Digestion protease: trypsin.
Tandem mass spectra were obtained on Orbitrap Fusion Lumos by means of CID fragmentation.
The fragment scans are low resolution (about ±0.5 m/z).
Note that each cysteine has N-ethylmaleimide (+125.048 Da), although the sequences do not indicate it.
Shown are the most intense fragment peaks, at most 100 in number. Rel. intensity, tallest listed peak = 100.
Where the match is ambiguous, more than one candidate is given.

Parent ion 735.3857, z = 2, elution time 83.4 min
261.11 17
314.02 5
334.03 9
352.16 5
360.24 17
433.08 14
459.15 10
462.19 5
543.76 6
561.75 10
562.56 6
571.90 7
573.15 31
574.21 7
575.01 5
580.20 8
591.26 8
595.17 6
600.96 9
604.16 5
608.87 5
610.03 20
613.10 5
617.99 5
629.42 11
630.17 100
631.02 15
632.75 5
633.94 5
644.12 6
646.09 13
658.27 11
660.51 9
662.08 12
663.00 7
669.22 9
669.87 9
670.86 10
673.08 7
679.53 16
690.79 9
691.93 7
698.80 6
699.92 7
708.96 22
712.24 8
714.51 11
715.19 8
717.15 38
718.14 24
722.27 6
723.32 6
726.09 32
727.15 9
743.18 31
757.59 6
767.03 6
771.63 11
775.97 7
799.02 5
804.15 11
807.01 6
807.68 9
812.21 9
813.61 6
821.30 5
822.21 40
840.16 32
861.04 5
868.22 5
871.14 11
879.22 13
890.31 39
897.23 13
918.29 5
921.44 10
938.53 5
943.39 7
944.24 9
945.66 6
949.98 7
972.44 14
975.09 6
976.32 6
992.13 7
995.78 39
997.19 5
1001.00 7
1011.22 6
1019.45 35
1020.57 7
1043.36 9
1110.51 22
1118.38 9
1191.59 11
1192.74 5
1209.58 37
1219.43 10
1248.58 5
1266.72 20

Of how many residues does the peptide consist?
It contains 14 residues.

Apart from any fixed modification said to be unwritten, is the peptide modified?
No, none.

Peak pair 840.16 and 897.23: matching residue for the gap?
The spacing of 57.07 matches glycine (G), whose residue mass is 57.02.

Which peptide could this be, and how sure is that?
1) SYTVEFLGNVVGGK | very strong

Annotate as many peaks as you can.
630.17 y7, 822.21 b7-18, 890.31 y9, 1209.58 b11, 1019.45 y10, 726.09 p-18^2+, 840.16 b7, 573.15 y6, 743.18 y8, 1110.51 b10, 261.11 y3, 360.24 y4, 631.02 y7 iso1, 433.08 b4-18, 897.23 b8, 879.22 b8-18, 1191.59 b11-18, 459.15 y5, 1219.43 y12, 334.03 b3-18, 1118.38 y11, 580.20 b5, 1020.57 y10 iso1, 574.21 y6 iso1, 1011.22 b9, 352.16 b3, 1192.74 b11-18 iso1, 1248.58 b12-18, 613.10 y7-17

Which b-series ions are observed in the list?
b3, b5, b7, b8, b9, b10 and b11.

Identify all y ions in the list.
y3, y4, y5, y6, y7, y8, y9, y10, y11 and y12.

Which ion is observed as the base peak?
The peak at m/z 630.17 belongs to y7, i.e. the last 7 residues (GNVVGGK), charge 1+.

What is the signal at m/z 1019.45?
That peak, m/z 1019.45, is y10: the last 10 residues (EFLGNVVGGK), charge 1+.